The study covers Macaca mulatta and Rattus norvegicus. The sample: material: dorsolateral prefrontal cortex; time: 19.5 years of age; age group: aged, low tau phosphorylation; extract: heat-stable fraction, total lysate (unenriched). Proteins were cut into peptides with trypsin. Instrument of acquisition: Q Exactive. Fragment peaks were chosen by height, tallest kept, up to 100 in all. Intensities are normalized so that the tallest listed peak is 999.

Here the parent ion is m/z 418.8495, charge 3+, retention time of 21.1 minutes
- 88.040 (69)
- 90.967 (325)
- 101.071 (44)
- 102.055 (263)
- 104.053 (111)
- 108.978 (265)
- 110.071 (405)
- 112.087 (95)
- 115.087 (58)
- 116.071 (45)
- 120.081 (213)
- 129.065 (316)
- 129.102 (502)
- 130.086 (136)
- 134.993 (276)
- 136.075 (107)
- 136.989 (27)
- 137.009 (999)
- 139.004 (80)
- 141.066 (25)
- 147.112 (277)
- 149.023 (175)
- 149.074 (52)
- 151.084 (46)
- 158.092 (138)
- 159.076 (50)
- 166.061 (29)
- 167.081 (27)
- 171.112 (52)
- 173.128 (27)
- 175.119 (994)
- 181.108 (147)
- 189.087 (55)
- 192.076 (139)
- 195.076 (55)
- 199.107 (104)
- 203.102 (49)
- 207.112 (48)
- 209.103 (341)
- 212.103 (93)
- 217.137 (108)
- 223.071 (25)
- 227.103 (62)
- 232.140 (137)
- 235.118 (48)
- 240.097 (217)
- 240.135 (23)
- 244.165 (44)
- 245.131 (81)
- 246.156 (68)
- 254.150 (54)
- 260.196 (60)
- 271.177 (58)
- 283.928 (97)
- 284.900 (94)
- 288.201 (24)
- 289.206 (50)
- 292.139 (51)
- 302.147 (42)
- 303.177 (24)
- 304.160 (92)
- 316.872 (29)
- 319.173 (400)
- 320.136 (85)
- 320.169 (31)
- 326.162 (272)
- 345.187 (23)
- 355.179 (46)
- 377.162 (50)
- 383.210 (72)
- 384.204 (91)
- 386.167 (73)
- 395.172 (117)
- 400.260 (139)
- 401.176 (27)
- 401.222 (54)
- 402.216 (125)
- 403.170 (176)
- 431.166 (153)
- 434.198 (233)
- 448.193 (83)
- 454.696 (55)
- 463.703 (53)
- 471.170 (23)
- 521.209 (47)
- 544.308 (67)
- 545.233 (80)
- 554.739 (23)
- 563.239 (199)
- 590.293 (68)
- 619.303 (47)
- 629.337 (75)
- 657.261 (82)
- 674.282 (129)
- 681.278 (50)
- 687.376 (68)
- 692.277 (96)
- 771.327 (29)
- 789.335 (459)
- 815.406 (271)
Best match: EQAHPEEDSGR
How sure: secure, 99%
Runners-up: none in contention
Formula: C49H75N17O22 | Share of listed intensity explained: 35% | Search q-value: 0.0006 | Precursor neutral mass: 1253.527 Da
Fragment annotation: {"175.12": "y1", "232.14": "y2", "319.17": "y3", "434.20": "y4", "563.24": "y5", "692.28": "y6", "789.34": "y7", "395.17": "y7^2", "463.70": "y8^2", "158.09": "y1-17", "302.15": "y3-17", "151.08": "y3-18^2", "545.23": "y5-18", "771.33": "y7-18", "386.17": "y7-18^2", "454.70": "y8-18^2", "554.74": "y10-17^2", "240.10": "b2-18", "448.19": "b4-18", "674.28": "b6-18", "102.06": "a1", "471.17": "PEED internal", "88.04": "immonium D", "101.07": "immonium Q", "110.07": "immonium H", "112.09": "immonium R-17"}